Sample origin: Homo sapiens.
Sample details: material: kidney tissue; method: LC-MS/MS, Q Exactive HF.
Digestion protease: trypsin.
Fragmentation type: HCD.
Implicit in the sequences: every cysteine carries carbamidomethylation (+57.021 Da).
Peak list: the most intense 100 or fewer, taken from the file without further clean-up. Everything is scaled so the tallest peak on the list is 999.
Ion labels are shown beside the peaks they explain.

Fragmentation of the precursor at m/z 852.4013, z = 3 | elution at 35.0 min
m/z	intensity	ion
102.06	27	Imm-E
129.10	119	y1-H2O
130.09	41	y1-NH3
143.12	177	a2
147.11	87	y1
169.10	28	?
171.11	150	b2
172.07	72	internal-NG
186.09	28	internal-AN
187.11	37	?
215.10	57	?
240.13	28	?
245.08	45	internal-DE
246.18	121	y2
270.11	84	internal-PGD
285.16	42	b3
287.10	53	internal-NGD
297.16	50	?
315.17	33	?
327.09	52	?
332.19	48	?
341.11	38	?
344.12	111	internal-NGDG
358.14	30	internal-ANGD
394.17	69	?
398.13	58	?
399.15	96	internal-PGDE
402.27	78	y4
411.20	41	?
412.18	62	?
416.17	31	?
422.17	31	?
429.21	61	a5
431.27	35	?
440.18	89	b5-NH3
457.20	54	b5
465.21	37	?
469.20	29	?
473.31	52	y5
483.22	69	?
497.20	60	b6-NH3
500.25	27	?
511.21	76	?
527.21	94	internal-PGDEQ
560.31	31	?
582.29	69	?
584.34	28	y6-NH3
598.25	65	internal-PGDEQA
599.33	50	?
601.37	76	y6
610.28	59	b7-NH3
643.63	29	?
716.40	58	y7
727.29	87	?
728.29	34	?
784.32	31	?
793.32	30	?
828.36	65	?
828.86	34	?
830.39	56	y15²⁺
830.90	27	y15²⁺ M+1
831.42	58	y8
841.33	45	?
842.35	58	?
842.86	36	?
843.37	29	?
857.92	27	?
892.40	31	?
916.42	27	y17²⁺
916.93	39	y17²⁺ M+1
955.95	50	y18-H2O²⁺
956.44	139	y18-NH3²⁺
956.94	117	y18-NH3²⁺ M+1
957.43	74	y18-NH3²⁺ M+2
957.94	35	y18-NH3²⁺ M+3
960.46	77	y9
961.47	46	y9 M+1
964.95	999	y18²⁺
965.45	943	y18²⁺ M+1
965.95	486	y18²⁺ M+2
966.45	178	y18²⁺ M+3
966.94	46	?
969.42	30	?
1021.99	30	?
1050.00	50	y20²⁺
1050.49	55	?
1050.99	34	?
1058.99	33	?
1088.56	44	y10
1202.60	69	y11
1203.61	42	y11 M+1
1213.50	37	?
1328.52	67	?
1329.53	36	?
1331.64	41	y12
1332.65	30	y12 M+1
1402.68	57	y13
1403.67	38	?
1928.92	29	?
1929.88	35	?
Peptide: VANGDGIPGDEQAENKEDDQAGVVK
Confidence: 0.99
Also possible: none in contention
Mods: none
Calculated monoisotopic mass: 2554.1783 Da
Intensity explained: 73%
Backbone bonds with an ion: 18 of 24
Taxon: Homo sapiens
Order taken from the database: V1-A2, G4-D5, G6-I7, G9-D10, E11-Q12, G22-V23